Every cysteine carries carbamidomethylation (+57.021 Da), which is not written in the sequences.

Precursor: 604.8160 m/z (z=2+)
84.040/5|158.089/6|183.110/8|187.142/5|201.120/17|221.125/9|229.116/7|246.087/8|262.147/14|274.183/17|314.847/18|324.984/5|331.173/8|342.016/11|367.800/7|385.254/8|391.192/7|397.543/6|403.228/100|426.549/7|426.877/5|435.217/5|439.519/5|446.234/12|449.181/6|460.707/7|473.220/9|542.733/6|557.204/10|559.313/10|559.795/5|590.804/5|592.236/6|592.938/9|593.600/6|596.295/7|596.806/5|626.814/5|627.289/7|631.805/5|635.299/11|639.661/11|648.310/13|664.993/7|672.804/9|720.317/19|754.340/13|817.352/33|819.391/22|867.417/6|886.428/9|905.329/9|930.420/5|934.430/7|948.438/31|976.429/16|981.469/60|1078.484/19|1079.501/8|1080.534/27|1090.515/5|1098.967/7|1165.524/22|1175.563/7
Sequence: KVNLDTFESR, 99%
Modifications: none | Chemical formula: C52H85N15O18 | Calculated mass: 1207.6197 Da | Backbone bonds with an ion: 6 of 9 | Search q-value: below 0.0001 | Source protein: Small ribosomal subunit protein uS8 (rps8, A0A1N5VXR1) | Neutral mass: 1207.617 Da | Order taken from the database: D5-F7, S9-R10
Fragment annotation:
262.147	y2
391.192	y3
596.295	p-NH3^2
754.340	y6
867.417	y7
981.469	y8
1080.534	y9

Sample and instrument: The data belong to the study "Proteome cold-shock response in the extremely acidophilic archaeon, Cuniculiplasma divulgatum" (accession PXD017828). Sample source (organism): Cuniculiplasma divulgatum. Experimental condition: strain: S5 (JCM 30642T); material: cells; medium: modified DSMZ medium 88. Protein digestion was performed with trypsin.